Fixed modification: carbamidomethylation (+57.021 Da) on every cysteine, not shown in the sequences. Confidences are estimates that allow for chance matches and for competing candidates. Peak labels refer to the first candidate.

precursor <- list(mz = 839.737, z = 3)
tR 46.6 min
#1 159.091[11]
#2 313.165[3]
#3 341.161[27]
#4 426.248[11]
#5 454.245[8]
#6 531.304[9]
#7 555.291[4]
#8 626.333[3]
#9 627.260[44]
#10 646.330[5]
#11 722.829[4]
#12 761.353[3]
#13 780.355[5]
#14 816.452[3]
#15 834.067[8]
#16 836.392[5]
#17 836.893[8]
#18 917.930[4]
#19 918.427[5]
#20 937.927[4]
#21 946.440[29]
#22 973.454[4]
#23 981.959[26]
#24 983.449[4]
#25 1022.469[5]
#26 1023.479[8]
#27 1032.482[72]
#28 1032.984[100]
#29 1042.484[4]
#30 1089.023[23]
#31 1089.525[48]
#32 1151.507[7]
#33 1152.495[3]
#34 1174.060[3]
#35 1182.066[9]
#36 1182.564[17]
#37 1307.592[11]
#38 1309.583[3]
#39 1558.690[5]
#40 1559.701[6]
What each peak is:
531.304 y4
646.330 y5 +D
761.353 y6 +D
1022.469 y8 +NF
1151.507 y9 +E
1307.592 y11 +GV
722.829 y12++ +H
1558.690 y14 +GG
836.392 y15++ +L
917.930 y16++ +Y
946.440 y17++ +G
981.959 y18++ +A
1032.482 y19++ +T
1089.023 y20++ +I
1182.066 y21++ +W
341.161 b3 +GPW
454.245 b4 +I
555.291 b5 +T
626.333 b6 +A
937.927 y17-NH3++
973.454 y18-NH3++
1023.479 y19-H2O++
313.165 a3
426.248 a4
834.067 p-NH3+++
159.091 immonium W
836.893 y15++ 13C
918.427 y16++ 13C
1032.984 y19++ 13C
1089.525 y20++ 13C
1182.564 y21++ 13C
1559.701 y14 13C
Candidates: {"GPWITAGYLGGHGVENFDDGWLR": 0.99}
Mods: none | Calculated monoisotopic mass: 2516.1873 Da | Share of listed intensity explained: 88% | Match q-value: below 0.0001 | Protein match: Long-chain-fatty-acid--CoA ligase (FEAC_23600, A0A0D8FRX7) | Measured neutral mass: 2516.189 Da | Order not fixed by the main ion series: G1-P2, G13-V14, N16-F17, G20-R23

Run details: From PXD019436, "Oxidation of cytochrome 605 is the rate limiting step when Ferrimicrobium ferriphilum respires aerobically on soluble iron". This sample is of Ferrimicrobium acidiphilum DSM 19497 origin. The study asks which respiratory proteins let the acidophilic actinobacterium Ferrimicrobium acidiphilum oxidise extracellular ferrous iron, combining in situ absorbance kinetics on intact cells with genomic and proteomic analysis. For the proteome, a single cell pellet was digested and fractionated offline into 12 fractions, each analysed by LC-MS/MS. Recorded for this sample: strain: DSM 19497; material: cells. Digestion was done with trypsin. For these measurements the instrument was Orbitrap Fusion and fragmentation was done by HCD.